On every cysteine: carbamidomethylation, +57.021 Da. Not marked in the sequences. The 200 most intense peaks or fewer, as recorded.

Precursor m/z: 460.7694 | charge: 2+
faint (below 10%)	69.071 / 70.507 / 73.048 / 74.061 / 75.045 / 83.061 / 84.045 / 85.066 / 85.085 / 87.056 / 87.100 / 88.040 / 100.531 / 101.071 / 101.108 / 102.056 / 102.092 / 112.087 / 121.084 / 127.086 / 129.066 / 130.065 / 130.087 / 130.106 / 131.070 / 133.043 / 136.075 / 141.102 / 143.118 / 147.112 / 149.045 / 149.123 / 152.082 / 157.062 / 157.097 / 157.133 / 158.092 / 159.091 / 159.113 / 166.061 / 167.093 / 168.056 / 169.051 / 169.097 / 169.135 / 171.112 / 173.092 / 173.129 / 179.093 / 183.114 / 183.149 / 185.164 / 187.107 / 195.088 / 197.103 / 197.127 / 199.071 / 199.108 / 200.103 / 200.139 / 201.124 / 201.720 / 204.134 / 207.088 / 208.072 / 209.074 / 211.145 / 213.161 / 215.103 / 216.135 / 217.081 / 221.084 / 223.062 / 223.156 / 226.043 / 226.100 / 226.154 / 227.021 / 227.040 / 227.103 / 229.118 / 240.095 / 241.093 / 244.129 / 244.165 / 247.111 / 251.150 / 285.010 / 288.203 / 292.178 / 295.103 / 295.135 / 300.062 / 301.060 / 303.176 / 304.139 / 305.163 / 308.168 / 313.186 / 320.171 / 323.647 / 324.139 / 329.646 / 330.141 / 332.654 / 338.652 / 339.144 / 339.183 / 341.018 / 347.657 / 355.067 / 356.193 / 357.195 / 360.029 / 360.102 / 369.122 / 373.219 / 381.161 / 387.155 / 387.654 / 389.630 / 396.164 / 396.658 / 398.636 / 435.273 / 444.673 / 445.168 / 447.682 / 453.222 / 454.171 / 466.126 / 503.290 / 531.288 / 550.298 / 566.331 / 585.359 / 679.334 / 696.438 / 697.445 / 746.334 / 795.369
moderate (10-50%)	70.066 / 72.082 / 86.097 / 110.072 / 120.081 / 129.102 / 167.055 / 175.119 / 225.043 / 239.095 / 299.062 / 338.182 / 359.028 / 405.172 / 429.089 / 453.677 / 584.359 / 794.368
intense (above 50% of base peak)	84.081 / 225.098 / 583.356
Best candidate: SHIPLPTR, probability 90%
Mods: none; Explained intensity: 34%; Neutral mass: 919.524 Da
Matched peaks:
mz,ion
70.066,immonium P
74.061,immonium T
86.097,immonium L/I
87.100,immonium L/I isotope
110.072,immonium H
112.087,immonium R-NH3
158.092,y1-NH3
175.119,y1
197.103,a2
207.088,b2-H2O
225.098,b2
226.100,b2 isotope
320.171,b3-H2O
338.182,b3
339.183,b3 isotope
356.193,y3-NH3
357.195,y3-NH3 isotope
373.219,y3
566.331,y5-NH3
583.356,y5
584.359,y5 isotope
585.359,y5 2nd isotope
696.438,y6
697.445,y6 isotope

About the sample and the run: Biological source: Mus musculus. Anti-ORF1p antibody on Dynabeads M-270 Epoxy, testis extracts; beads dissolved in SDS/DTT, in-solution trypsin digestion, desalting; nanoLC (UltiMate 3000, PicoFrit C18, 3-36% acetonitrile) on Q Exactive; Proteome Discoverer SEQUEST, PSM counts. Recorded for this sample: strain: C57BL/6; material: testis extract; genotype: Mael knockout; time: 3 months of age; treatment: anti-ORF1p immunoprecipitation; rnase treatment: RNase A, T1 and I. The digesting enzyme was trypsin. MS/MS on Q Exactive, fragmentation by HCD.